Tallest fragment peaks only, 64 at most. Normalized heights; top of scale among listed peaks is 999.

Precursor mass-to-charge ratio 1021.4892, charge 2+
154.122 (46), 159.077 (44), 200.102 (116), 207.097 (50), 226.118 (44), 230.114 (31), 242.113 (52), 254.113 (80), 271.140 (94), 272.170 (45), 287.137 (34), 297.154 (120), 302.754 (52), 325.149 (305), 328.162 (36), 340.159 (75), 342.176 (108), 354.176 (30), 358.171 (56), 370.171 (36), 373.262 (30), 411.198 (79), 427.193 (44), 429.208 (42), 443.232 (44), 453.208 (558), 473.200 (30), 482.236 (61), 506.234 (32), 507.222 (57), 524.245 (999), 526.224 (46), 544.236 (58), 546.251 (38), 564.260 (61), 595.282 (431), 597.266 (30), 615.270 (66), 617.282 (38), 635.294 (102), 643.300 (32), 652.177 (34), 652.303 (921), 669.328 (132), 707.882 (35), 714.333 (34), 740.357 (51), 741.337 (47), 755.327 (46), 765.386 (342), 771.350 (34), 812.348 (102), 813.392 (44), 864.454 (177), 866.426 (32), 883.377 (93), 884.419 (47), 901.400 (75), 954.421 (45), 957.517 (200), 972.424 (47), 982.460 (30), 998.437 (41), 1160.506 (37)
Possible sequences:
- [Gln->pyro-Glu]-QAAAQAAGLVAGGSEAAAGTGAAST: fairly confident, 90%
Formula: C83H136N26O34
Mass error: -3.6 ppm
Cleavages seen: 11 of 24
Protein: Uncharacterized protein (CHLRE_06g283350v5, A0A2K3DPT3)
Neutral mass: 2040.964 Da
Residues whose order the peaks leave open: Q1-A3, A11-A17, G19-A23, S24-T25
Fragment assignments:
int(GT): 159.077
int(AQ): 200.102
y2: 207.097
a3: 226.118
int(AGT): 230.114
b3: 254.113
int(AAQ): 271.140
a4: 297.154
b4: 325.149
int(QAAG): 328.162
int(AAAQ): 342.176
b5: 453.208
b6-H2O: 506.234
b6-NH3: 507.222
b6: 524.245
y7-H2O: 546.251
y7: 564.260
b7: 595.282
y8-H2O: 617.282
y8: 635.294
b8: 652.303
b9: 765.386
b10: 864.454
y15-H2O: 1160.506

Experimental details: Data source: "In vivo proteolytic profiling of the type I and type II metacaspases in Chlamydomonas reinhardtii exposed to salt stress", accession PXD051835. The sample analysed here came from Chlamydomonas reinhardtii. The peptides come from proteins digested with trypsin. The measurements used Q Exactive HF as the mass spectrometer and HCD for fragmentation.